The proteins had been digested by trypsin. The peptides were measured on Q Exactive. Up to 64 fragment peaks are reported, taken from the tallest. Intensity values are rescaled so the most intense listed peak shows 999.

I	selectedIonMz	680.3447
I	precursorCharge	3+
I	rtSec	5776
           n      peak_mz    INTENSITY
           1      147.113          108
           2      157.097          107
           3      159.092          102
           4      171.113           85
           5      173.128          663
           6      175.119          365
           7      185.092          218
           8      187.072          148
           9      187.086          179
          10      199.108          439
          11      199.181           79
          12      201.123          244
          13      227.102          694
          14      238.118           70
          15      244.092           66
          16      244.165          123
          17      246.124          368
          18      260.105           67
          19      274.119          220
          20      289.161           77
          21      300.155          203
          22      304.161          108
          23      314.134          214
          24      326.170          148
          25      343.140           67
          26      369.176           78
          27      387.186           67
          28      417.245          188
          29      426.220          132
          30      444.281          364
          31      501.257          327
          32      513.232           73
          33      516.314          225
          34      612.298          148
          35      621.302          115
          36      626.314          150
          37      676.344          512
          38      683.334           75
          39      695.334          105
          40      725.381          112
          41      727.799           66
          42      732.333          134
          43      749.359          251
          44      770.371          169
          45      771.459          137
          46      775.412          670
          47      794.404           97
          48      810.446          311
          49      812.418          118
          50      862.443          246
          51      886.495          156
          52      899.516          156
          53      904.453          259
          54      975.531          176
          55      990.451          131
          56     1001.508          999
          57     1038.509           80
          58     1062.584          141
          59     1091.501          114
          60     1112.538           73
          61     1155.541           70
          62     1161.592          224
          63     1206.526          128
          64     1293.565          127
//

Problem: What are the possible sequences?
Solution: GPTEQLVSPEPEVC(cam)VLER
Match probability: 99%

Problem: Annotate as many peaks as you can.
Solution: {"1001.508": "y8+", "775.412": "y6+", "676.344": "y5+", "175.119": "y1+", "501.257": "y8++", "904.453": "y7+", "516.314": "y4+", "314.134": "internal SPE", "417.245": "y3+", "626.314": "b6+", "326.170": "internal PEV", "812.418": "b8+", "725.381": "b7+", "304.161": "y2+", "794.404": "b8-H2O+", "1038.509": "b10+", "1112.538": "y9-H2O+", "513.232": "b5+", "238.118": "b3-H2O+"}
Another precursor seems to contribute: SWSLLC(cam)SDTGYSAWHNR, 3+, precursor 680.64. Ions: b2+ 274.119, y2+ 289.161, y3+ 426.220, y4+ 612.298, y5+ 683.334, y6+ 770.371, y8+ 990.451, y9+ 1091.501, y10+ 1206.526, y11+ 1293.565